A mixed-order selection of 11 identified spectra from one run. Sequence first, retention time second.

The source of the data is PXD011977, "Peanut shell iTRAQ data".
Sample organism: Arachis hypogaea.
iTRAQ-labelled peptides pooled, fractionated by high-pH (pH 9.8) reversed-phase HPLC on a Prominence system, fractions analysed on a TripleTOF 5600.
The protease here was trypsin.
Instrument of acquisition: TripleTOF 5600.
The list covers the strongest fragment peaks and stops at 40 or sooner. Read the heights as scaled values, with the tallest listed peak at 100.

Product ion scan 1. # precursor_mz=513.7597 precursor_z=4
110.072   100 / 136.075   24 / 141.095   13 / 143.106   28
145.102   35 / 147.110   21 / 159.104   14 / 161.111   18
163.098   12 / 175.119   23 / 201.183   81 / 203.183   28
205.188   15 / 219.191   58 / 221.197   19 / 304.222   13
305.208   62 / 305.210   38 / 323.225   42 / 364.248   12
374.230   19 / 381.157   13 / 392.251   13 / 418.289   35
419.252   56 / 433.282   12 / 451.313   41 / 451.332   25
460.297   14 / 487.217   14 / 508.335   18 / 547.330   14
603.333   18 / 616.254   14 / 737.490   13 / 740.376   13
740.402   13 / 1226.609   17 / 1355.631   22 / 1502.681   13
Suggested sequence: (+304.21)-NPSHPPYEEM(+15.99)VK(+304.21)
Certainty: high, 99%
Annotated peaks: immonium H at 110.072, immonium Y at 136.075, tag ion at 305.210, b(1) at 419.252, y(1) at 451.313, internal-PPYE at 487.217, b(3) at 603.333, internal-PPYEE at 616.254, b(4) at 740.402, b(8) at 1226.609, b(9) at 1355.631, b(10) at 1502.681
Retention time: 6.5 min

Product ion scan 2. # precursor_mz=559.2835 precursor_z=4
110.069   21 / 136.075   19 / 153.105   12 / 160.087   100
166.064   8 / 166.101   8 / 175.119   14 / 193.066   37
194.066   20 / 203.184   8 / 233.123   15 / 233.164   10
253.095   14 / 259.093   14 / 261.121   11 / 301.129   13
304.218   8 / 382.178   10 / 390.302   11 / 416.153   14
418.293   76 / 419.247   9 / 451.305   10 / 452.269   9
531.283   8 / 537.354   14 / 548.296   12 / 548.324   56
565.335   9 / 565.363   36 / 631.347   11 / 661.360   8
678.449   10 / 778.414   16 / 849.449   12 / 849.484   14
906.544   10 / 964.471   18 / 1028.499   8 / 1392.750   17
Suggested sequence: (+304.21)-LFILDYHDAFM(+15.99)PYLR
Certainty: high, 99%
Annotated peaks: immonium H at 110.069, immonium Y at 136.075, y(1) at 175.119, internal-HD at 253.095, internal-YH at 301.129, a(1) at 390.302, b(1) at 418.293, y(4)-NH3 at 531.283, y(4) at 548.324, b(2) at 565.363, b(8)^2+ at 661.360, b(3) at 678.449, b(5) at 906.544, y(8) at 1028.499, b(9) at 1392.750
Retention time: 52.3 min

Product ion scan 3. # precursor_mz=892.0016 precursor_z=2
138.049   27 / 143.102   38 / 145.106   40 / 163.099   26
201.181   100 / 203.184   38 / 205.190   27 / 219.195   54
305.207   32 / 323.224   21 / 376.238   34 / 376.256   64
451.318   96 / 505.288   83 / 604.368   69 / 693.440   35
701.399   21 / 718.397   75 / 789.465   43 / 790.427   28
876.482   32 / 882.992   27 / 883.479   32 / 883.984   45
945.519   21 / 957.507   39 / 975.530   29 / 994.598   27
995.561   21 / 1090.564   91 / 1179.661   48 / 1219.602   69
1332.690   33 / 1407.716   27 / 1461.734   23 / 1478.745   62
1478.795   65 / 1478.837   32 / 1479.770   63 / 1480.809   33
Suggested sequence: (+304.21)-AEVNASVDELK(+304.21)
Certainty: high, 99%
Annotated peaks: b(1) at 376.256, y(1) at 451.318, b(2) at 505.288, b(3) at 604.368, y(3) at 693.440, b(4) at 718.397, b(6) at 876.482, precursor-H2O^2+ at 882.992, precursor-NH3^2+ at 883.479, precursor-NH3^2+ isotope at 883.984, b(7) at 975.530, b(8) at 1090.564, y(8) at 1179.661, b(9) at 1219.602, b(10) at 1332.690
Retention time: 15.6 min

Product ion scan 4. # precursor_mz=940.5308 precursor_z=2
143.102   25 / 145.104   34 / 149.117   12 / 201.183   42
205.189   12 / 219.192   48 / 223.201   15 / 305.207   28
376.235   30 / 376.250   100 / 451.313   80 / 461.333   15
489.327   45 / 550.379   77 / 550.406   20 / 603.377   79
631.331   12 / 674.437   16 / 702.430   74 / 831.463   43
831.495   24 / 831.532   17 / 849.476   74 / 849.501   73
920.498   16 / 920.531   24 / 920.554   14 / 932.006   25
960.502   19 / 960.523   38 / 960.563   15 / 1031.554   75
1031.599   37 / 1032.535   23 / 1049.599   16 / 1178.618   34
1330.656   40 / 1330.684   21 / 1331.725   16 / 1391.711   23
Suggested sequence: (+304.21)-ALNVEEAPSDVK(+304.21)
Certainty: high, 99%
Annotated peaks: b(1) at 376.250, y(1) at 451.313, a(2) at 461.333, b(2) at 489.327, y(2) at 550.379, b(3) at 603.377, b(5) at 831.495, y(5) at 849.501, y(6) at 920.531, precursor-NH3^2+ at 932.006, b(6) at 960.523, b(7) at 1031.554, y(7)-NH3 at 1032.535, y(7) at 1049.599, y(8) at 1178.618, b(10) at 1330.684, y(10) at 1391.711
Retention time: 13.9 min

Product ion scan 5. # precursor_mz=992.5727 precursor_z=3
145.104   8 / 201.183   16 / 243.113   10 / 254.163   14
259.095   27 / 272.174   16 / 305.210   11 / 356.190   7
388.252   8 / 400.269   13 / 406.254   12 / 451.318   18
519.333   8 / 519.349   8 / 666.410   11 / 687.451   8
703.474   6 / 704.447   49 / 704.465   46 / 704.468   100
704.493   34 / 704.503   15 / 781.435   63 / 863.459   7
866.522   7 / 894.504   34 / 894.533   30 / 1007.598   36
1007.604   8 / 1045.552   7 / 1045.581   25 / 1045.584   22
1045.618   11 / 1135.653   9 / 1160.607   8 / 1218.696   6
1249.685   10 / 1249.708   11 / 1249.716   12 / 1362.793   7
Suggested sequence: (+304.21)-TLFDLLQNIVLIQDPEDPRK(+304.21)
Certainty: high, 99%
Annotated peaks: tag ion at 305.210, internal-LQN at 356.190, b(1) at 406.254, y(1) at 451.318, b(2) at 519.349, b(3) at 666.410, y(3)-NH3 at 687.451, y(3) at 704.468, b(4) at 781.435, a(5) at 866.522, b(5) at 894.533, b(6) at 1007.604, y(6) at 1045.584, b(7) at 1135.653, y(7) at 1160.607, b(8) at 1249.708, b(9) at 1362.793
Retention time: 59.1 min

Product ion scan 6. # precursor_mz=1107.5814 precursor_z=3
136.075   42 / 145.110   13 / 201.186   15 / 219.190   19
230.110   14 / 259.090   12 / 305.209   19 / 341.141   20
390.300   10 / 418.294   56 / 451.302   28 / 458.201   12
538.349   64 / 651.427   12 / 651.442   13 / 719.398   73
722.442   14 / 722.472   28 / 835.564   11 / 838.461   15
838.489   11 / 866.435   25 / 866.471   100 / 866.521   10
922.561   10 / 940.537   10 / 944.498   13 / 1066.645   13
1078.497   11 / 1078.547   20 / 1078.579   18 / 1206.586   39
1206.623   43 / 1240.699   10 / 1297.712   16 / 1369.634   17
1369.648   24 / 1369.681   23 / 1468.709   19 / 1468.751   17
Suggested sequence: (+304.21)-LWDFPDQYVIEPTDGSSGSSLAISK(+304.21)
Certainty: high, 99%
Annotated peaks: immonium Y at 136.075, a(1) at 390.300, b(1) at 418.294, y(2) at 538.349, y(3) at 651.427, b(3) at 719.398, y(4) at 722.472, y(5) at 835.564, b(4) at 866.471, y(8) at 1066.645, b(6) at 1078.547, b(7) at 1206.623, y(10) at 1240.699, y(11) at 1297.712, b(8) at 1369.681, b(9) at 1468.751
Retention time: 49.9 min

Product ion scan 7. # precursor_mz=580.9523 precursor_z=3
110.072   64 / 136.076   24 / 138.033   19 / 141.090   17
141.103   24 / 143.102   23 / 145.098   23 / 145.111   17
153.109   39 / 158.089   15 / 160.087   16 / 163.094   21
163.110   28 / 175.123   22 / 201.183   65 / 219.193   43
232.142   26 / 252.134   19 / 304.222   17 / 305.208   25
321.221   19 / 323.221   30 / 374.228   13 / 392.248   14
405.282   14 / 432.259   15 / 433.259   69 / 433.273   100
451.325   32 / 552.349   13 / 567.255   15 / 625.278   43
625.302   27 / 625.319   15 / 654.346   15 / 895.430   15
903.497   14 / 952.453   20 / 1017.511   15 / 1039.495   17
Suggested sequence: (+304.21)-QPATSGGNVTYEGR
Certainty: high, 99%
Annotated peaks: immonium Y at 136.076, y(1) at 175.123, y(2) at 232.142, a(1) at 405.282, b(1) at 433.273, y(5) at 625.302, y(8) at 895.430, b(7) at 903.497, y(9) at 952.453, b(8) at 1017.511, y(10) at 1039.495
Retention time: 5.2 min

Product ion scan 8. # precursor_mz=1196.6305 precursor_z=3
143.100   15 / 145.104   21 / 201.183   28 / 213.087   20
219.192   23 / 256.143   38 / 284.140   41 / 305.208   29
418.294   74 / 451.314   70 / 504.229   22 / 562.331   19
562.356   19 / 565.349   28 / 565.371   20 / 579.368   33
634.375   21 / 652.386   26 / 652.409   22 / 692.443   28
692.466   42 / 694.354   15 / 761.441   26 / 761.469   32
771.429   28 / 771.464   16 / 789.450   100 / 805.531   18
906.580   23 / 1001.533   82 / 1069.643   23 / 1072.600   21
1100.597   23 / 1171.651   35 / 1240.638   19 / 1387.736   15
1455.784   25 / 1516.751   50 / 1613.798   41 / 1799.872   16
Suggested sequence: (+304.21)-IFSHPDVASEEPWYGIEQEYTLLQK(+304.21)
Certainty: high, 99%
Annotated peaks: internal-PD at 213.087, internal-PW-CO at 256.143, internal-PW at 284.140, tag ion at 305.208, b(1) at 418.294, y(1) at 451.314, y(2)-NH3 at 562.356, b(2) at 565.371, y(2) at 579.368, b(3)-H2O at 634.375, b(3) at 652.386, y(3) at 692.466, b(10)^2+ at 694.354, b(4)-H2O at 771.429, b(4) at 789.450, y(4) at 805.531, y(5) at 906.580, b(6) at 1001.533, y(6) at 1069.643, a(7) at 1072.600, b(7) at 1100.597, b(8) at 1171.651, b(9)-H2O at 1240.638, b(10) at 1387.736, y(9) at 1455.784, b(11) at 1516.751, b(12) at 1613.798, b(13) at 1799.872
Retention time: 53.1 min

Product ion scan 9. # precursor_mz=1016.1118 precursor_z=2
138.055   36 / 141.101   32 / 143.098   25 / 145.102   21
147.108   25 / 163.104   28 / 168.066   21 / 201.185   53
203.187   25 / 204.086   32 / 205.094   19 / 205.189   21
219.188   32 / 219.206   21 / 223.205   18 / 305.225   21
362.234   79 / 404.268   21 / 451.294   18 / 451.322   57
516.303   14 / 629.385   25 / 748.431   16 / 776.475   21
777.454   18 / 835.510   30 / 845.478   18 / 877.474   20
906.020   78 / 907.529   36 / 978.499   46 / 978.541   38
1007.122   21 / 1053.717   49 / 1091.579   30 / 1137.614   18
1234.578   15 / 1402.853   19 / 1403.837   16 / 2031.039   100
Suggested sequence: (+304.21)-GPGLFSDIGK(+304.21)K(+304.21)
Certainty: high, 99%
Annotated peaks: b(1) at 362.234, y(1) at 451.322, b(3) at 516.303, b(4) at 629.385, b(5) at 776.475, y(10)^2+ at 835.510, b(6)-H2O at 845.478, precursor-H2O^2+ at 1007.122, y(4) at 1053.717, y(7) at 1402.853
Retention time: 19.0 min

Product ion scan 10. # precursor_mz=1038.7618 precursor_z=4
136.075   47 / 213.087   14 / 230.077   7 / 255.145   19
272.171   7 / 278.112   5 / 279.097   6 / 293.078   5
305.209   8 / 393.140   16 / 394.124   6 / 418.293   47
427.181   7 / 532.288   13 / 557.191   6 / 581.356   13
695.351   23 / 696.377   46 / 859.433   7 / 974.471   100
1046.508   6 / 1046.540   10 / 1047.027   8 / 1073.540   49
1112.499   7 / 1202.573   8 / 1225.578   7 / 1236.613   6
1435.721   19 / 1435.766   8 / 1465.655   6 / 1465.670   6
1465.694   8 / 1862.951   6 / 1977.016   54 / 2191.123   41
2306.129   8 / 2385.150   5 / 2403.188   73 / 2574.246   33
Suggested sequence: (+304.21)-IYDYDVYNDLGNPDVDNSLARPILGGSSEYPYPR
Certainty: high, 99%
Annotated peaks: immonium Y at 136.075, internal-PD at 213.087, internal-ND at 230.077, y(2)-NH3 at 255.145, y(2) at 272.171, internal-YN at 278.112, internal-YD at 279.097, tag ion at 305.209, internal-YND at 393.140, internal-DYD at 394.124, b(1) at 418.293, internal-PDVD at 427.181, y(4) at 532.288, b(2) at 581.356, y(5) at 695.351, b(3) at 696.377, b(4) at 859.433, b(5) at 974.471, y(19)^2+ at 1046.540, b(6) at 1073.540, y(10) at 1112.499, y(11) at 1225.578, b(7) at 1236.613, y(13) at 1435.721, b(9) at 1465.670, y(17) at 1862.951, y(18) at 1977.016, y(20) at 2191.123, y(21) at 2306.129, y(22)-H2O at 2385.150, y(22) at 2403.188, y(24) at 2574.246
Retention time: 47.2 min

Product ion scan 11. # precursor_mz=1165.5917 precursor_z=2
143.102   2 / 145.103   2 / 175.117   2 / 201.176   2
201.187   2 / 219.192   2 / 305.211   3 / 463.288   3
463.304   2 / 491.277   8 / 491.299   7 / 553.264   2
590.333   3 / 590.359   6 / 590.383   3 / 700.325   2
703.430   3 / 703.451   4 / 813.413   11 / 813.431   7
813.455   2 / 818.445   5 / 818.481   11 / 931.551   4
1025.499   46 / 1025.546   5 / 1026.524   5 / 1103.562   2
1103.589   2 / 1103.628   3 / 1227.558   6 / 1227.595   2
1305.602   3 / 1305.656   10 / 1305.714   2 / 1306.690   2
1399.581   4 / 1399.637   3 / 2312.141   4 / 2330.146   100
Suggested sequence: (+304.21)-WVLDIGDSDPDIFYTNR
Certainty: high, 99%
Annotated peaks: y(1) at 175.117, tag ion at 305.211, a(1) at 463.304, b(1) at 491.299, y(4) at 553.264, b(2) at 590.359, b(3) at 703.451, y(6) at 813.431, b(4) at 818.481, b(5) at 931.551, y(8) at 1025.499, b(7) at 1103.589, y(10) at 1227.558, b(9) at 1305.656, y(12) at 1399.637, precursor at 2330.146
Retention time: 51.8 min